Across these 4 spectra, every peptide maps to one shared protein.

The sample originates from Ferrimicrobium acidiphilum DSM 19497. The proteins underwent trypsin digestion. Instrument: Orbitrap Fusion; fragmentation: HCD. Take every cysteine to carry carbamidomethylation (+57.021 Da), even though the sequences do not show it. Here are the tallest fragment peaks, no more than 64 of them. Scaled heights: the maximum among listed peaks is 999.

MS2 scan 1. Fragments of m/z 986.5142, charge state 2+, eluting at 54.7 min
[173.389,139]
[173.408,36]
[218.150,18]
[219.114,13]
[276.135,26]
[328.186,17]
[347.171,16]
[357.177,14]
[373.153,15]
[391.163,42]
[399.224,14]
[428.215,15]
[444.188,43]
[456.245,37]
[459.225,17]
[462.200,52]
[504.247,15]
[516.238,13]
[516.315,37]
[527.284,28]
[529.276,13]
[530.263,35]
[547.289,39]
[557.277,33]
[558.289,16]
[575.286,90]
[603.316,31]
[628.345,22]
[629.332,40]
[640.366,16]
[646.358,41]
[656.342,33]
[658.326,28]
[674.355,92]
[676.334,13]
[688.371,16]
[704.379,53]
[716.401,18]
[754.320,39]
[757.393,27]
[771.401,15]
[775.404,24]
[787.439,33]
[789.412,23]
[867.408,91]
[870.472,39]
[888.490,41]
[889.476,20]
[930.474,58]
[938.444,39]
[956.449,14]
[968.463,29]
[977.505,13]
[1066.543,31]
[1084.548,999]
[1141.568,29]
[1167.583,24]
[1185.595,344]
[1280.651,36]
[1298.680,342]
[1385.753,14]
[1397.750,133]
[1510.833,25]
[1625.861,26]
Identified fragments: y2 (218.150), b2 (219.114), b3 (276.135), int DLV (328.186), b4 (347.171), int GADL (357.177), int FGAD (391.163), int ADLV (399.224), b5-H2O (444.188), b5 (462.200), y6 (516.315), a6 (547.289), b6-H2O (557.277), b6 (575.286), a7 (646.358), b7-H2O (656.342), b7 (674.355), y8 (704.379), b8 (787.439), b9-H2O (870.472), b9 (888.490), y10 (930.474), precursor-H2O²⁺ (977.505), y12-H2O (1066.543), y12 (1084.548), y13-H2O (1167.583), y13 (1185.595), y14 (1298.680), y15 (1397.750), y16 (1510.833), y17 (1625.861)
Peptide call: AFGADLVLTPGPEGMGGAIAK
ID confidence: very strong, 99%

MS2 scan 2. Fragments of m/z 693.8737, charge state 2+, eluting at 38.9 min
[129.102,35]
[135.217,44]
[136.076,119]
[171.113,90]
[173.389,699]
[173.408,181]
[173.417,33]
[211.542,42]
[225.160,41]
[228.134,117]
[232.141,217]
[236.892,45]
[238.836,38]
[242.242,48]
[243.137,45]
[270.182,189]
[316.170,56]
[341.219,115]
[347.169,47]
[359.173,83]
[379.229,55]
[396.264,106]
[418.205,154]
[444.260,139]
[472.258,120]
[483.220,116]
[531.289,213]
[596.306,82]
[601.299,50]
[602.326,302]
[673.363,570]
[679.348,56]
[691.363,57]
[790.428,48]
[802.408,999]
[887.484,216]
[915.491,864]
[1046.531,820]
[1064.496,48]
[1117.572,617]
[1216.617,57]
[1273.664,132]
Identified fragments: b2 (171.113), int GVA (228.134), y2 (232.141), b3 (270.182), int AML (316.170), b4 (341.219), y3 (347.169), int GVAM (359.173), y4 (418.205), b5 (472.258), y5 (531.289), y6 (602.326), y7 (673.363), y8 (802.408), y9 (915.491), y10 (1046.531), y11 (1117.572), y13 (1273.664)
Peptide call: IGVAMLEAAIADGR
ID confidence: very strong, 99%

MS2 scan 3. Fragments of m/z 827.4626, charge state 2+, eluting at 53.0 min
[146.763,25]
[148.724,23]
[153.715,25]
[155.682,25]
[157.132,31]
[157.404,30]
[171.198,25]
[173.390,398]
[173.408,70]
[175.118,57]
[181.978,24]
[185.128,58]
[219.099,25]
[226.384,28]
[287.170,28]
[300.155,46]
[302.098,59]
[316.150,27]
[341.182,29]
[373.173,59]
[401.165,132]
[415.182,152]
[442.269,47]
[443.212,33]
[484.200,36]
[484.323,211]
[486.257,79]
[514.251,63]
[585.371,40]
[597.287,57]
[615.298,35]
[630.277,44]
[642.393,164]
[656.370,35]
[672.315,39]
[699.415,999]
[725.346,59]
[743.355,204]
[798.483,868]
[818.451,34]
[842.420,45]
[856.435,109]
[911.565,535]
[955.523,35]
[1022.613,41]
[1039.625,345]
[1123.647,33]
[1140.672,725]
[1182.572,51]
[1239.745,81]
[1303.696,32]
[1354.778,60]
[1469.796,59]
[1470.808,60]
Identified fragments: a2 (157.132), y1 (175.118), b2 (185.128), b3 (300.155), int ADD (302.098), int DVT (316.150), int ADDV (401.165), b4 (415.182), int VTQL (442.269), y4 (484.323), a5 (486.257), b5 (514.251), y5 (585.371), b6-H2O (597.287), b6 (615.298), y6 (642.393), y7 (699.415), b7-H2O (725.346), b7 (743.355), y8 (798.483), precursor-H2O²⁺ (818.451), b8 (856.435), y9 (911.565), y10 (1039.625), y11-NH3 (1123.647), y11 (1140.672), y12 (1239.745), y13 (1354.778), y14 (1469.796), y14 M+1 (1470.808)
Peptide call: IADDVTQLVGGTPLVR
ID confidence: very strong, 99%

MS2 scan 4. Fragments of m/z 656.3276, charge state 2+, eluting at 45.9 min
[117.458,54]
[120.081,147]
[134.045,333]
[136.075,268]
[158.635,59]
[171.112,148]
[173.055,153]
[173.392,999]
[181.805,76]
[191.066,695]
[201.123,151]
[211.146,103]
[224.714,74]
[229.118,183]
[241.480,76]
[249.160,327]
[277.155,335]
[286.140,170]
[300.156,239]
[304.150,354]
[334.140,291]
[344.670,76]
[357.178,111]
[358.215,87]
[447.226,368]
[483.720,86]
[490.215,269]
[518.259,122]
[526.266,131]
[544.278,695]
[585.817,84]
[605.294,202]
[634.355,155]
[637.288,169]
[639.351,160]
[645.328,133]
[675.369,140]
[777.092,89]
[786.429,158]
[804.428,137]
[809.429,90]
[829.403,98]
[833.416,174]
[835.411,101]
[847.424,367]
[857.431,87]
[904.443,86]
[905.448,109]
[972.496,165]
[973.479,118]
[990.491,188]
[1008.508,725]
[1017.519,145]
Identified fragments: immonium F (120.081), y1 (134.045), immonium Y (136.075), int LG (171.112), y2-H2O (173.055), y2 (191.066), int LS (201.123), int PL (211.146), int DL (229.118), a2 (249.160), b2 (277.155), y3-H2O (286.140), int ADL (300.156), y3 (304.150), int FAD (334.140), int ADLG (357.178), int PLF (358.215), b4-H2O (447.226), y5 (490.215), b5-H2O (544.278), y6 (637.288), b6 (675.369), b7-H2O (804.428), y8-H2O (829.403), y8 (847.424), b9-H2O (990.491), b9 (1008.508)
Peptide call: YLSTPLFADLGD
ID confidence: very strong, 99%

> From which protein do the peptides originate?
Cysteine synthase (cysK1, A0A0D8FRU4).

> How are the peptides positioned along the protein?
IADDVTQLVGGTPLVR (3-18), IGVAMLEAAIADGR (47-60), AFGADLVLTPGPEGMGGAIAK (108-128), YLSTPLFADLGD (299-310).

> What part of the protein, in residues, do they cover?
Coverage: 63 of 310 residues, 20%.